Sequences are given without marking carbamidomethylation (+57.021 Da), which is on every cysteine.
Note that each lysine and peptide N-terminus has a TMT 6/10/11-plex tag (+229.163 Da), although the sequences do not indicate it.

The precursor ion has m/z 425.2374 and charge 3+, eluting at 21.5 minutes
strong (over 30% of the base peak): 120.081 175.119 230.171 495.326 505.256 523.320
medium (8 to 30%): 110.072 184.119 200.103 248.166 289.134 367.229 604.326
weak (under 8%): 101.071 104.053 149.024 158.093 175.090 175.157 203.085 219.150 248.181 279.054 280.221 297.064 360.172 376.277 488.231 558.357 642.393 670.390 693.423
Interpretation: HGVFVGAAMR [near certain, 99%]
Modifications: only the fixed ones; Molecular formula: C54[13C]4H93N16[15N]O13S; Theoretical neutral mass: 1272.6964 Da; Intensity explained: 87%; Backbone bonds with an ion: 5 of 9; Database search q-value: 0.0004; Protein's organism: Danio rerio; Residues whose order the peaks leave open: G2-V3, G6-M9
Identified fragments: 175.119 y1 +R; 505.256 y5; 604.326 y6 +V; 367.229 b1 +H; 184.119 b1(2+); 523.320 b3 +GV; 670.390 b4 +F; 158.093 y1-17; 289.134 y2-17; 360.172 y3-17; 488.231 y5-17; 495.326 a3; 642.393 a4; 175.090 int AM-28; 200.103 int GAA; 203.085 int AM; 104.053 immonium M; 110.072 immonium H; 120.081 immonium F; 230.171 tag ion

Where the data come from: Organism: Danio rerio. Digestion protease: trypsin. Mass spectrometer: Q Exactive.